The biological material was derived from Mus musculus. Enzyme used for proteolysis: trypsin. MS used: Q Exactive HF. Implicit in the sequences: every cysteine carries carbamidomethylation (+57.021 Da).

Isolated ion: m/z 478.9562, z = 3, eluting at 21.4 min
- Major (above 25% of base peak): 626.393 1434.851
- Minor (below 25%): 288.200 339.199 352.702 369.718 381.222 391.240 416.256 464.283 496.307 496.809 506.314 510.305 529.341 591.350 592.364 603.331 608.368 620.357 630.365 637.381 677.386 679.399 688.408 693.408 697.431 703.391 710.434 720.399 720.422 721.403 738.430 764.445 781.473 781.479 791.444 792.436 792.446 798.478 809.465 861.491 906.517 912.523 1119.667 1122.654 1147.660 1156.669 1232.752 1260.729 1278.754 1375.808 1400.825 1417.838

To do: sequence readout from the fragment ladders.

Precursor at m/z 478.9562 and 3+, hence neutral mass 1433.847 Da.

From a start of water plus a proton (19.018), the y ions read from the C-terminal end:
y2 288.200: +269.182 = a gap that fits L/I + R (order open)
y3 416.256: +128.056 = Q
y4 529.341: +113.085 = L/I
y5 626.393: +97.052 = P
y6 697.431: +71.038 = A
y7 798.478: +101.047 = T
y8 912.523: +114.045 = N
y10 1122.654: +210.131 = a gap that fits L/I + P (order open)
y11 1278.754: +156.100 = R
Taking the last y ion from MH+ leaves 156.10 = R

Series: b; read from: N-terminus; start: a proton (1.007):
b 637.381: +636.374 = unidentified residues
b 738.430: +101.049 = T
b 809.465: +71.035 = A
b 906.517: +97.052 = P
b 1147.660: +241.143 = a gap that fits L/I + Q (order open)
Delta mass, final b ion to full peptide (MH+ minus water): 269.18 = a gap that fits L/I + R (order open)

These singly charged ions give only part of the sequence: RR(210.131 Da)NTAPLQ(269.182 Da). I and L are not distinguished.

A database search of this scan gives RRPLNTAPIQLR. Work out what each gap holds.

210.131: PL, 210.137 by calculation
269.182: LR, 269.185 by calculation
Total: 1433.858 Da calculated, 1433.847 Da from the precursor.

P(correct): 99%
Peak labels:
- 288.200: y2
- 339.199: PIQ internal
- 369.718: b6++
- 416.256: y3
- 506.314: b4-NH3
- 510.305: b9++
- 529.341: y4
- 620.357: b5-NH3
- 626.393: y5
- 637.381: b5
- 697.431: y6
- 710.434: a6
- 720.422: b6-H2O
- 721.403: b6-NH3
- 738.430: b6
- 781.473: a7
- 792.446: b7-NH3
- 798.478: y7
- 809.465: b7
- 906.517: b8
- 912.523: y8
- 1119.667: a10
- 1122.654: y10
- 1147.660: b10
- 1278.754: y11
- 1434.851: prec